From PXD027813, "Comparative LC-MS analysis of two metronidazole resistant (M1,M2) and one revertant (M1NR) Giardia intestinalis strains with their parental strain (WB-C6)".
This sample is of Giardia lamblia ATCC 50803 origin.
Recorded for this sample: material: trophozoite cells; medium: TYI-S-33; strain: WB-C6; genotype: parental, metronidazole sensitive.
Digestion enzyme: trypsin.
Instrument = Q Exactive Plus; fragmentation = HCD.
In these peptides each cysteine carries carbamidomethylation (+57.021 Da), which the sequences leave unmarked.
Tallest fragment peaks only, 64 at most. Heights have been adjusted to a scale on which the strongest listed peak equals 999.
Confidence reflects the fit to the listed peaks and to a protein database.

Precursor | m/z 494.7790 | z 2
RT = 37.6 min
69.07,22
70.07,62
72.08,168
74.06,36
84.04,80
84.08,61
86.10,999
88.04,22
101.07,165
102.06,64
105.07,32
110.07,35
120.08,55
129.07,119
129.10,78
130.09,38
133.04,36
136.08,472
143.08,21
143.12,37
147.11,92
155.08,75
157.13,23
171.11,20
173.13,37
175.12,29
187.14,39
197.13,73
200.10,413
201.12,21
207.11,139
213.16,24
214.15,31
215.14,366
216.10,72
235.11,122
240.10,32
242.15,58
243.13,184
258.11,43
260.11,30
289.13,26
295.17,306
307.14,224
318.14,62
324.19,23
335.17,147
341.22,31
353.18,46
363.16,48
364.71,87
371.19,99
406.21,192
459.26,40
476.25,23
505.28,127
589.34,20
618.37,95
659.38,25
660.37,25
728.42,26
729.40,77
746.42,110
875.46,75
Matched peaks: y1 +K = 147.11, y2 +C = 307.14, y3 +V = 406.21, y4 +V = 505.28, y5 +I = 618.37, y6 +Q = 746.42, y7 +E = 875.46, b2 +IE = 243.13, b3 +Q = 371.19, y1-18 = 129.10, y1-17 = 130.09, y2-18 = 289.13, y6-17 = 729.40, b3-18 = 353.18, a2 = 215.14, int IV = 213.16, int QI-28 = 214.15, int EQ-18 = 240.10, int QI = 242.15, int EQ = 258.11, int VC = 260.11, int QIV = 341.22, imm. V = 72.08, imm. E-18 = 84.04, imm. K-17 = 84.08, imm. L/I = 86.10, imm. Q = 101.07, imm. E = 102.06, imm. C(cam) = 133.04
First choice: IEQIVVCK
Assignment confidence: very high
Elemental formula: C43H77N11O13S
Matched intensity: 57%
Bonds covered: 7 of 7
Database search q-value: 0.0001
Organism: Giardia intestinalis
Order not shown by the fragments: none